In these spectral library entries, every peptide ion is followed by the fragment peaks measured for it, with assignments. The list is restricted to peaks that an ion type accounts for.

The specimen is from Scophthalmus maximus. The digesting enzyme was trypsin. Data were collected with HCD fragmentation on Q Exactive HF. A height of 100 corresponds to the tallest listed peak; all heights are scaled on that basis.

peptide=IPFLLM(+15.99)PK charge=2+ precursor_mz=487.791
120.081 31 imm. F
129.102 14 y1-H2O
130.087 7 y1-NH3
147.113 11 y1
183.149 14 a2
211.144 10 b2
217.134 24 internal PF-CO
244.129 29 y4-NH3 2+
244.164 10 y2
245.130 19 internal PF
358.213 9 b3
399.247 12 y7-CH4SO 2+
431.248 100 y7 2+
504.284 6 y4
617.368 27 y5
700.438 15 y6-CH4SO
731.422 9 b6
764.442 46 y6
861.491 23 y7
P(correct): 99%

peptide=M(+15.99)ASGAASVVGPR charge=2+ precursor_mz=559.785
131.081 5 internal AS-CO
155.081 13 b2-CH4SO
159.077 5 internal AS
175.119 5 y1
191.085 66 a2
219.080 64 b2
230.113 3 internal AAS
242.114 4 b3-CH4SO
255.146 2 y2-NH3
272.170 2 y2
287.134 3 internal ASGA
288.102 4 b3-H2O
306.111 12 b3
312.166 4 y3-NH3
329.193 16 y3
363.133 4 b4
370.171 3 b5-CH4SO
406.177 2 a5
416.163 3 b5-H2O
428.262 14 y4
434.173 4 b5
441.742 3 y10-H2O 2+
527.329 10 y5
527.786 22 prec-CH4SO 2+
550.780 14 prec-H2O 2+
614.362 24 y6
685.399 42 y7
756.436 17 y8
813.457 65 y9
882.476 11 y10-H2O
900.489 100 y10
971.528 19 y11
P(correct): 99%

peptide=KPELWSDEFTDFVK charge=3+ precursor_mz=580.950
120.081 100 imm. F
129.102 23 y1-H2O
130.086 14 y1-NH3
147.113 37 y1
159.092 31 imm. W
246.182 14 y2
337.187 8 b3-H2O
340.188 12 internal PEL
364.151 11 internal FTD
393.252 13 y3
468.282 26 b4
508.275 20 y4
609.322 66 y5
654.366 24 b5
741.394 22 b6
756.400 48 y6
856.423 35 b7
885.434 25 y7
985.464 32 b8
1000.454 15 y8
P(correct): 90%

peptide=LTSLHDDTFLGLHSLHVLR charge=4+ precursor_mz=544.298
110.071 71 imm. H
120.081 76 imm. F
175.119 28 y1
187.145 47 a2
215.139 26 b2
431.257 53 y7 2+
516.315 48 y9 2+
572.849 32 y10 2+
587.313 84 y15 3+
648.344 28 b12-H2O 2+
654.021 39 y17 3+
654.351 78 y17 3+ isotope
687.701 100 y18 3+
724.452 44 y6
811.933 32 y14 2+
880.461 22 y15 2+
P(correct): 99%

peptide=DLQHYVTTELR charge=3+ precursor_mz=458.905
110.071 17 imm. H
136.076 30 imm. Y
175.119 43 y1
201.124 100 a2
229.119 18 b2
288.203 37 y2
417.244 44 y3
476.228 11 b4-H2O
494.237 18 b4
518.295 38 y4
564.794 15 y9-H2O 2+
619.344 61 y5
657.300 27 b5
718.418 21 y6
881.467 18 y7
P(correct): 99%